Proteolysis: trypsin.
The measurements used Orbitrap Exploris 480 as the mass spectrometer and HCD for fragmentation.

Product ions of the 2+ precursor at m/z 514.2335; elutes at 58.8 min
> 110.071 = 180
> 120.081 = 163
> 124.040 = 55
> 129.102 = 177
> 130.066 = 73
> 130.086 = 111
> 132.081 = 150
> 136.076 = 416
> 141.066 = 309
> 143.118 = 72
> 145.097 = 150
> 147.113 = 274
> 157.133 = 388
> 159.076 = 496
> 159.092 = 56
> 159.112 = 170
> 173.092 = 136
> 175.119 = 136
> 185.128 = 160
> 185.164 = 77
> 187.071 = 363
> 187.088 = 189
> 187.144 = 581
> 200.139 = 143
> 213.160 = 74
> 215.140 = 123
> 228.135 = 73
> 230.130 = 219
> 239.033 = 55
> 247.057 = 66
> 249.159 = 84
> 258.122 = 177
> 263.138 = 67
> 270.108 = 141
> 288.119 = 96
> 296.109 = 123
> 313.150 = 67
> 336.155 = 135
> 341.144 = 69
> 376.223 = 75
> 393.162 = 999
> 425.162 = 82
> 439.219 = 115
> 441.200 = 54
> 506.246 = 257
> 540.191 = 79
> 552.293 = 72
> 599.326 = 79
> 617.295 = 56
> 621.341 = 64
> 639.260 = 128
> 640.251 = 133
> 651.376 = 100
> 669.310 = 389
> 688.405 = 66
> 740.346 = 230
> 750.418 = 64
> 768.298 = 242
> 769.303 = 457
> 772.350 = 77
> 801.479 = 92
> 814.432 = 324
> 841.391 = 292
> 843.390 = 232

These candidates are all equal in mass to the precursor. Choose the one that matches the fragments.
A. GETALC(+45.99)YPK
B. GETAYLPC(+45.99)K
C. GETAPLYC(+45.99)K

The peptide is GETAYLPC(+45.99)K (B). For the b and y ions, the match counts are 6 for A, 9 for B and 7 for C.

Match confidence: near certain
Annotation: 129.102 y1-H2O | 130.086 y1-NH3 | 136.076 imm(Y) | 147.113 y1 | 159.076 a2 | 187.071 b2 | 270.108 b3-H2O | 288.119 b3 | 296.109 y2 | 336.155 TAY internal | 341.144 b4-H2O | 393.162 y3 | 506.246 y4 | 617.295 b6-H2O | 669.310 y5 | 740.346 y6 | 841.391 y7